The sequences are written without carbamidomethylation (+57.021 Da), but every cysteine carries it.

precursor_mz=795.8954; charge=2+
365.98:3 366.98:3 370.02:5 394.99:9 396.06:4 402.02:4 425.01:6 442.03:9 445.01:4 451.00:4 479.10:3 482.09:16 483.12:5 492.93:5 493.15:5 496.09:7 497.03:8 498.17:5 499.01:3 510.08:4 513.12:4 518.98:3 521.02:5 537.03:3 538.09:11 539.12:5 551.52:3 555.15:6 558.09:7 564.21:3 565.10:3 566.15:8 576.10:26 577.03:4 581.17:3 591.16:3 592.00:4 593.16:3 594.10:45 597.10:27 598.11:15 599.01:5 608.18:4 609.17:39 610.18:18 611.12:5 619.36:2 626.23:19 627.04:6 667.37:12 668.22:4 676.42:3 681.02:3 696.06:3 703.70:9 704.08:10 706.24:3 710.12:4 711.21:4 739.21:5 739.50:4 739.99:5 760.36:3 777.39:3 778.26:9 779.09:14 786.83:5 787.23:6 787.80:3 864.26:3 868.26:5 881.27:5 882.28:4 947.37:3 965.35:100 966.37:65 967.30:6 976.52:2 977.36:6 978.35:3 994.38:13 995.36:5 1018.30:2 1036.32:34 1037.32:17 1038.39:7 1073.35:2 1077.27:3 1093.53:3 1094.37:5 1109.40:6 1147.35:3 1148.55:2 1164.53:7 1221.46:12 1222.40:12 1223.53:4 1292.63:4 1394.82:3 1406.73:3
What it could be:
1. IANAGQAPASLN(deam)SYGR	0.98
Formula: C67H107N21O24
Precursor mass error: -2.2 ppm
Matched intensity: 55%
Protein match: Membrane protein insertase YidC (yidC, A0A7Y2R371)
Protein positions: 202-217
Measured neutral mass: 1589.776 Da
Stretches of unproven order: I1-A2, N3-A4, G5-Q6, A9-S10, Y14-R16
Explained peaks: 370.02 (b4), 394.99 (y3), 482.09 (y4), 538.09 (b6-NH3), 539.12 (b6-NH3 M+1), 555.15 (b6), 597.10 (y5), 608.18 (b7-H2O), 609.17 (b7-NH3), 610.18 (b7-NH3 M+1), 626.23 (b7), 627.04 (b7 M+1), 704.08 (y14^2), 706.24 (b8-NH3), 710.12 (y6), 864.26 (b10-NH3), 868.26 (y8), 881.27 (b10), 882.28 (b10 M+1), 947.37 (y9-H2O), 965.35 (y9), 966.37 (y9 M+1), 977.36 (b11-NH3), 978.35 (b11-NH3 M+1), 994.38 (b11), 995.36 (b11 M+1), 1036.32 (y10), 1037.32 (y10 M+1), 1109.40 (b12), 1221.46 (y12), 1222.40 (y12 M+1)

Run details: The specimen is from Rhizobium cf. leguminosarum. Sample conditions: material: whole cell lysate; treatment: sulfoquinovose. The peptides result from digestion with trypsin. Spectra were recorded on LTQ Orbitrap Elite using CID fragmentation. MS2 resolution: low (0.5 m/z tolerance).